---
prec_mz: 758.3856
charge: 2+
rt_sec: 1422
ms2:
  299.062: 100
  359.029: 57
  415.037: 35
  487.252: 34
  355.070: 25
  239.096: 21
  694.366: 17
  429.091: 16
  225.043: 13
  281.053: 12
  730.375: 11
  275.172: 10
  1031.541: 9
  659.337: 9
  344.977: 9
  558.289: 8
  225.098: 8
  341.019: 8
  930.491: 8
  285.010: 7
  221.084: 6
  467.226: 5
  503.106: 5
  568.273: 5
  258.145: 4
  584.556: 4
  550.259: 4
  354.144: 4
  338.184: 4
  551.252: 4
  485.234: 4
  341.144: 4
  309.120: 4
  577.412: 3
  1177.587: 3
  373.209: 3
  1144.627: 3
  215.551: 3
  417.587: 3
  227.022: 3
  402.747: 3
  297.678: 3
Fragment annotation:
m/z 275.17: y2
m/z 487.25: y4
m/z 558.29: y5
m/z 659.34: y6
m/z 730.38: y7
m/z 930.49: y8
m/z 1031.54: y9
m/z 1144.63: y10
m/z 485.23: b5
m/z 258.15: y2-NH3
m/z 354.14: b4-H2O
m/z 467.23: b5-H2O
m/z 568.27: b6-H2O
m/z 341.14: int(PDQ)
m/z 373.21: int(TK[+72.0211]A)
Proposed peptide: EAGNLTK[+72.0211]ATAPDQK (prob. 0.90)
Formula: C63H106N18O25
Monoisotopic mass: 1514.7577 Da
Mass error: -0.7 ppm
Backbone bonds with an ion: 8 of 13
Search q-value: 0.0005
Source protein: Microtubule nucleation factor SSNA1 (SSNA1, O43805)
Position in protein: 99-112
Taxon: Homo sapiens
Order not shown by the fragments: E1-N4, P11-D12, Q13-K14

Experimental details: In terms of species, the sample is from Homo sapiens. Experimental condition: strain: HepG2; material: cells; health: hepatoblastoma; genotype: SIRT1 knockout; extract: lysine lactylation peptide enrichment (pan anti-Kla). For digestion, trypsin was used. Instrument: Q Exactive HF; fragmentation: HCD.